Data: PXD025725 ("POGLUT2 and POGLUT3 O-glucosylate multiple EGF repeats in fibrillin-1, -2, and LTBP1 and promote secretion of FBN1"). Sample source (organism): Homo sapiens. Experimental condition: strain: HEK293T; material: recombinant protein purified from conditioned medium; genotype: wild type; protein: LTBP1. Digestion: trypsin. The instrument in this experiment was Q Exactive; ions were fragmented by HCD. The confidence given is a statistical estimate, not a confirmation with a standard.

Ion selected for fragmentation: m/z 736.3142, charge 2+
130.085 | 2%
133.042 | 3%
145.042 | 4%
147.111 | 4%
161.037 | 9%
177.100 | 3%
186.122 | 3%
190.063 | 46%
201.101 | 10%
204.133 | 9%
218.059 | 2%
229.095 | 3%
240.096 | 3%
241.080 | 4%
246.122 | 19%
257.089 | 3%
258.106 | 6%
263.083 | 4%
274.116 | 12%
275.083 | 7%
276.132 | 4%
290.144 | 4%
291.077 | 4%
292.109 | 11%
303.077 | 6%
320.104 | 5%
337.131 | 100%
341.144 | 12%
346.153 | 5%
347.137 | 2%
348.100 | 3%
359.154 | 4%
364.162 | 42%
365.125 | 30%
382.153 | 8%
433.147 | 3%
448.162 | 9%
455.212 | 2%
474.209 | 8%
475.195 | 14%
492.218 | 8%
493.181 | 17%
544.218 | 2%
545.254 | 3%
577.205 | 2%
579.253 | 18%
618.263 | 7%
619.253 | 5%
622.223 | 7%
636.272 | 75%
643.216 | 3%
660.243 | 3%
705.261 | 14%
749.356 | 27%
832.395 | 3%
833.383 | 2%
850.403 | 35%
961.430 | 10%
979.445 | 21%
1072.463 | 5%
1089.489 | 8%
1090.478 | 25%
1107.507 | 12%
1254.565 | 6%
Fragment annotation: y1 147.111 | y2 204.133 | y3 364.162 | y4 492.218 | y5 579.253 | y6 636.272 | y7 749.356 | y8 850.403 | y9 979.445 | y10 1107.507 | y11 1254.565 | b1 218.059 | b2 365.125 | b3 493.181 | b4 622.223 | y1-NH3 130.085 | y2-H2O 186.122 | y3-H2O 346.153 | y3-NH3 347.137 | y4-H2O 474.209 | y4-NH3 475.195 | y6-H2O 618.263 | y6-NH3 619.253 | y8-H2O 832.395 | y8-NH3 833.383 | y9-H2O 961.430 | y10-H2O 1089.489 | y10-NH3 1090.478 | y10-H2O^2+ 545.254 | b5-H2O 705.261 | a1 190.063 | a2 337.131 | internal QE-H2O 240.096 | internal QE 258.106 | internal FQ 276.132 | internal QET-H2O 341.144 | internal QET 359.154 | internal GSQC[Carbamidomethyl] 433.147 | immonium C(cam) 133.042
Putative peptide: [Carbamidomethyl]-C[Carbamidomethyl]FQETIGSQC[Carbamidomethyl]GK - 90%
Mods: carbamidomethylation on the N-terminus, carbamidomethylation on C1 and carbamidomethylation on C10
Precursor error: -6.3 ppm
Share of listed intensity explained: 81%
Cleavages seen: 11 of 11
Protein: Latent-transforming growth factor beta-binding protein 1 (LTBP1, Q14766)
Residues: 559-570
Protein's organism: Homo sapiens
Order not fixed by the main ion series: none